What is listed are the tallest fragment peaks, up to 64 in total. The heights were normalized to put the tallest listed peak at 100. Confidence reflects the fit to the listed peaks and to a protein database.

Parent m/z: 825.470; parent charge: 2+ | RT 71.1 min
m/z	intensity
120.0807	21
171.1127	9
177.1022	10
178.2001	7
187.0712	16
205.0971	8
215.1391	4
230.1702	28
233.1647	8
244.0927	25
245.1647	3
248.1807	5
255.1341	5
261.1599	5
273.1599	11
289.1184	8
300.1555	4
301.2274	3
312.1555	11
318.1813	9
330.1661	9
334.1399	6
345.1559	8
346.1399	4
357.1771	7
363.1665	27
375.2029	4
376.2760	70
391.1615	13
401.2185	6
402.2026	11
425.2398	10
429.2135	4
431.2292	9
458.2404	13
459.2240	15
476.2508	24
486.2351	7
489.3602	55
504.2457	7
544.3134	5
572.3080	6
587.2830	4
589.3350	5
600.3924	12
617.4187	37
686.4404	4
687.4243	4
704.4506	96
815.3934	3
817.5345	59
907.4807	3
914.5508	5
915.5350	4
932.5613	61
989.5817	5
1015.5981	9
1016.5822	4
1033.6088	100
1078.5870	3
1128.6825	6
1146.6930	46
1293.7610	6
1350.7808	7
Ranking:
- IGEGFLTDLSQLK[TMT6plex]: 0.99
Calculated monoisotopic mass: 1648.9239 Da
Bonds covered: 11 of 12
Residues whose order the peaks leave open: I1-G2
What each peak is:
120.0807	21	F immonium
171.1127	9	b2
177.1022	10	int. GF-CO
178.2001	7	n/a
187.0712	16	int. GE
205.0971	8	int. GF
215.1391	4	int. LT
230.1702	28	cleaved tag
233.1647	8	int. FL-CO
244.0927	25	int. GEG
245.1647	3	n/a
248.1807	5	n/a
255.1341	5	n/a
261.1599	5	int. FL
273.1599	11	n/a
289.1184	8	n/a
300.1555	4	b3
301.2274	3	n/a
312.1555	11	int. LTD-H2O
318.1813	9	int. GFL
330.1661	9	int. LTD
334.1399	6	int. EGF
345.1559	8	n/a
346.1399	4	n/a
357.1771	7	b4
363.1665	27	n/a
375.2029	4	n/a
376.2760	70	y1
391.1615	13	int. GEGF
401.2185	6	n/a
402.2026	11	n/a
425.2398	10	n/a
429.2135	4	n/a
431.2292	9	n/a
458.2404	13	n/a
459.2240	15	n/a
476.2508	24	a5
486.2351	7	b5-H2O
489.3602	55	y2
504.2457	7	b5
544.3134	5	n/a
572.3080	6	n/a
587.2830	4	n/a
589.3350	5	n/a
600.3924	12	y3-NH3
617.4187	37	y3
686.4404	4	y4-H2O
687.4243	4	y4-NH3
704.4506	96	y4
815.3934	3	b8-H2O
817.5345	59	y5
907.4807	3	n/a
914.5508	5	y6-H2O
915.5350	4	y6-NH3
932.5613	61	y6
989.5817	5	n/a
1015.5981	9	y7-H2O
1016.5822	4	y7-NH3
1033.6088	100	y7
1078.5870	3	n/a
1128.6825	6	y8-H2O
1146.6930	46	y8
1293.7610	6	y9
1350.7808	7	y10

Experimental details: The origin of the sample is Mus musculus. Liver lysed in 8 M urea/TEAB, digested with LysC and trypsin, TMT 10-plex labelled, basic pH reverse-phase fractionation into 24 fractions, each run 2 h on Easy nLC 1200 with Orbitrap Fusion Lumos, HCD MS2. Sample details: run type: fraction series; material: liver; genotype: Hlcs floxed; time: 24 h fasted; tmt mix: eGFP-injected control and iCre-injected Hlcs liver knockout; fraction: 5. For digestion, trypsin was used. Mass spectrometer: Orbitrap Fusion Lumos. Fragmentation method: HCD.